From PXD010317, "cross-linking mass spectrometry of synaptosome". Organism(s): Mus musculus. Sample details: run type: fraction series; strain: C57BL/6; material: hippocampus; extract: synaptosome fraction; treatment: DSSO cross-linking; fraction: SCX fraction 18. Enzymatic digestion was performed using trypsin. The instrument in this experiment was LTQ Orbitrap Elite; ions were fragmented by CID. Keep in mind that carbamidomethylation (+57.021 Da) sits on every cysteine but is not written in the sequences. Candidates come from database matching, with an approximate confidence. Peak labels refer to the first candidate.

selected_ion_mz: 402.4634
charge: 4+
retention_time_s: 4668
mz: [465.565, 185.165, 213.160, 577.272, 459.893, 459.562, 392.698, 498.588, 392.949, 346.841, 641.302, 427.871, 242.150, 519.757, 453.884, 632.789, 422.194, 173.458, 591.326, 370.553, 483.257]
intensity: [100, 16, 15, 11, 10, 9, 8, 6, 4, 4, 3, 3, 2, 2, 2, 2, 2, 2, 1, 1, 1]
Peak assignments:
y9^2+: 519.757
y9^3+: 346.841
y10^2+: 577.272
y11^2+: 641.302
y11^3+: 427.871
y12^3+: 465.565
y13^3+: 498.588
b2: 213.160
y11-NH3^2+: 632.789
a2: 185.165
int. LQ: 242.150
Peptide call: LVLQN(deam)GAHEVFNHK
Match probability: 85%
Could also be: another sequence or form (15%)
PTMs: deamidation on N5
Precursor mass error: -1.1 ppm
Matched intensity: 80%
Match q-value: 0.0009
Protein match: Quinone oxidoreductase (Cryz, P47199)
Stretches of unproven order: G6-K14